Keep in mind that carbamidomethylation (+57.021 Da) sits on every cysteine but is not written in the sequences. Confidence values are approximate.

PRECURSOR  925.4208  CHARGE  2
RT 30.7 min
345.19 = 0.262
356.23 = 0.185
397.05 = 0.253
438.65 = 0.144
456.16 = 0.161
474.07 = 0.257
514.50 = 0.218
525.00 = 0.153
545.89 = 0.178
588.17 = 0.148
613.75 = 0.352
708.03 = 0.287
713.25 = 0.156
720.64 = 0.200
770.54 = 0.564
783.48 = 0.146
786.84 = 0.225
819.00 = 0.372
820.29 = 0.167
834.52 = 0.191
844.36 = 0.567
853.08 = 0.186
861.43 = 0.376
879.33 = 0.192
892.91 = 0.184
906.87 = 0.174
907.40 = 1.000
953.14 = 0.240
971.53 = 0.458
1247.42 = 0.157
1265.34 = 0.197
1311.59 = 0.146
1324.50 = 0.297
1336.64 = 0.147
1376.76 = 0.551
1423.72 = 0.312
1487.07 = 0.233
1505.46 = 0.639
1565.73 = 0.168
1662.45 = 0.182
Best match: NVAAASAM(ox)M(ox)GGSGPAAEPTK
Confidence: high
Chemical formula: C74H124N22O29S2 | Calculated mass: 1848.8346 Da | Mass error: -4.1 ppm | Explained intensity: 49% | From protein: RRM domain-containing protein (AB1Y20_023566, A0AB34JER4) | Protein positions: 218-237 | Stretches of unproven order: N1-V2, G10-S12, P14-A16, P18-K20
Assigned peaks: 1505.46 [b17]; 770.54 [y8]; 1376.76 [b16]; 971.53 [y11]; 861.43 [b9-H2O]; 819.00 [y18 2+]; 1423.72 [y15]; 345.19 [y3]; 474.07 [y4]; 514.50 [b6]; 1265.34 [y13]; 879.33 [b9]; 356.23 [b4]; 1565.73 [y17]; 456.16 [y4-H2O]; 713.25 [y7]; 1336.64 [y14]; 783.48 [y17 2+]

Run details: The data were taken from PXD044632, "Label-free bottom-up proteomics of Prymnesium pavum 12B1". This one is from Prymnesium parvum. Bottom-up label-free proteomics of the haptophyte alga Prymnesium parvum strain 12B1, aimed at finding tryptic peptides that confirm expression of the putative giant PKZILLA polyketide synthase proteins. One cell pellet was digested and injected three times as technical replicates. Conditions of this sample: strain: 12B1; material: lyophilized cell pellet; extract: tryptic peptides (urea/SDS lysate). The enzyme used for digestion was trypsin. MS/MS on Orbitrap Fusion, fragmentation by CID. Fragment m/z values are accurate only to about 0.5.